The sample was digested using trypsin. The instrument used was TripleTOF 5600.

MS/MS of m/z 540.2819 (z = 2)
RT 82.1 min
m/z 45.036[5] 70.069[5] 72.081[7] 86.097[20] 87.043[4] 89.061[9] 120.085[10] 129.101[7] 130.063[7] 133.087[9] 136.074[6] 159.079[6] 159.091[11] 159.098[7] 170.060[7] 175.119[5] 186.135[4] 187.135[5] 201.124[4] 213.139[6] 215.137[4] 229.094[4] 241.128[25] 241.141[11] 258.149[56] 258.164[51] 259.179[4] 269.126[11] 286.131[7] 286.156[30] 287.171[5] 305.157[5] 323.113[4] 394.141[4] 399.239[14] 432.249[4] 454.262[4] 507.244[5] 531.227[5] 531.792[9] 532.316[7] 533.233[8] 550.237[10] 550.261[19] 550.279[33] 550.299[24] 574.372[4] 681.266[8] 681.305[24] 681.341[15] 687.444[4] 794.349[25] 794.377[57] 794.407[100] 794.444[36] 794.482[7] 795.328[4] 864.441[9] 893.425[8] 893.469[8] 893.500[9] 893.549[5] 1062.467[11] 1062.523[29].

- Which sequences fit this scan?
  - WVLMPMFR 99%

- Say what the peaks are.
  y1 (175.12), y4 (550.28), y6 (794.41), y7 (893.47), b2 (286.16), b3 (399.24), y2-NH3 (305.16), a2 (258.16), immonium V (72.08), immonium L/I (86.10), immonium W (159.09)

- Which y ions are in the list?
  y1, y4, y6 and y7.

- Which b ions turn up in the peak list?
  b2 and b3.